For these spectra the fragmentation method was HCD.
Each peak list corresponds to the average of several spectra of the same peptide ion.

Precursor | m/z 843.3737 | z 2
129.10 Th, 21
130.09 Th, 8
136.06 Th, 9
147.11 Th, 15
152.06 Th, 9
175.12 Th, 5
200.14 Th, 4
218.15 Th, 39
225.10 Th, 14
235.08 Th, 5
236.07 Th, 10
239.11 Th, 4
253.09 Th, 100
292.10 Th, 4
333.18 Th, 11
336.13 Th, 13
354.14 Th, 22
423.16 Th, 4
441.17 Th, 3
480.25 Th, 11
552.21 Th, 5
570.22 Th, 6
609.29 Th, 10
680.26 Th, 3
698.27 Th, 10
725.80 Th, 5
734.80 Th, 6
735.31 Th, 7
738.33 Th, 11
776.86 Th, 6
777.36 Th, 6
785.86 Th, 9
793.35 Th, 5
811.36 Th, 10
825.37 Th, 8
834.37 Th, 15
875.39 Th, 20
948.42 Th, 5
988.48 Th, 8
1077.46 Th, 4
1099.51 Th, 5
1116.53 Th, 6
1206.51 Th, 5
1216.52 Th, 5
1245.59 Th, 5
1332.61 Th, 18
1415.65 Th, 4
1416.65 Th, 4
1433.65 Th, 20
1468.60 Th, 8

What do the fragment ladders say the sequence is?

Neutral mass 1684.733 Da (precursor m/z 843.3737, 2+).

Here is the y series, read from the C-terminus and starting from water plus a proton (19.018):
y1 147.11: +128.09 = K
y2 218.15: +71.04 = A
y3 333.18: +115.03 = D
y4 480.25: +147.07 = F
y5 609.29: +129.04 = E
y6 738.33: +129.04 = E
y7 875.39: +137.06 = H
y8 988.48: +113.09 = L/I
y9 1116.53: +128.05 = Q
y10 1245.59: +129.06 = E
y11 1332.61: +87.02 = S
y12 1433.65: +101.04 = T
The last y ion falls 252.09 short of MH+, which corresponds to possibly D + H

Start at 1.007 (a proton) and follow the b series from the N-terminus:
b2 253.09: +252.08 = possibly D + H
b3 354.14: +101.05 = T
b4 441.17: +87.03 = S
b5 570.22: +129.05 = E
b6 698.27: +128.05 = Q
b7 811.36: +113.09 = L/I
b8 948.42: +137.06 = H
b9 1077.46: +129.04 = E
b10 1206.51: +129.05 = E
b12 1468.60: +262.09 = possibly D + F, or M + M
Between the last b ion and the whole peptide (MH+ - H2O): 199.13 = possibly A + K

That gives {252.08}TSEQLHEEFDAK; these steps do not settle the rest. Mass does not tell L from I, so L stands for either.

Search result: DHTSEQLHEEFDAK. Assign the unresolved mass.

252.08 = DH (calculated 252.086)
Peptide mass: 1684.733 Da (calculated).

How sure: almost certain
Matched peaks: y1+ at 147.11, y2+ at 218.15, y3+ at 333.18, y4+ at 480.25, y5+ at 609.29, y6+ at 738.33, y7+ at 875.39, y8+ at 988.48, y9+ at 1116.53, y10+ at 1245.59, y11+ at 1332.61, y12+ at 1433.65, y13++ at 785.86, b2+ at 253.09, b3+ at 354.14, b4+ at 441.17, b5+ at 570.22, b6+ at 698.27, b7+ at 811.36, b8+ at 948.42, b9+ at 1077.46, b10+ at 1206.51, b12+ at 1468.60, b12++ at 734.80, y1-H2O+ at 129.10, y1-NH3+ at 130.09, y2-H2O+ at 200.14, y9-NH3+ at 1099.51, y12-H2O+ at 1415.65, y12-NH3+ at 1416.65, y13-H2O++ at 776.86, b2-H2O+ at 235.08, b3-H2O+ at 336.13, b4-H2O+ at 423.16, b5-H2O+ at 552.21, b6-H2O+ at 680.26, b7-H2O+ at 793.35, b12-H2O++ at 725.80, a2+ at 225.10, parent-H2O++ at 834.37, internal-HT at 239.11, b12++ isotope at 735.31, y13-H2O++ isotope at 777.36